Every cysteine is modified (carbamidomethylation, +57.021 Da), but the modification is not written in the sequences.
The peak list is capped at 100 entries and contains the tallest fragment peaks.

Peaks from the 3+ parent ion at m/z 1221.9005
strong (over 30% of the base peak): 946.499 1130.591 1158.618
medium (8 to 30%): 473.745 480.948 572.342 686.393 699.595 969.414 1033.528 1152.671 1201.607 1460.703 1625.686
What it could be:
  SVYFDLEDLGNTTGQWDVYGSDAPSPYNPLQSK	90%
PTMs: none
Bond coverage: 8 of 32
Labelled peaks: 1130.591 is y10 | 946.499 is y8 | 1460.703 is y14 | 1201.607 is y11 | 572.342 is y5 | 1033.528 is y9 | 686.393 is y6 | 473.745 is y8^2 | 969.414 is b8

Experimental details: Sample from Arabidopsis thaliana. Recorded for this sample: strain: Col-0; time: 2.5 weeks growth; medium: soil, 16 hour photoperiod. Peptides were generated by digestion with trypsin. Measurements were performed with Q Exactive as the instrument.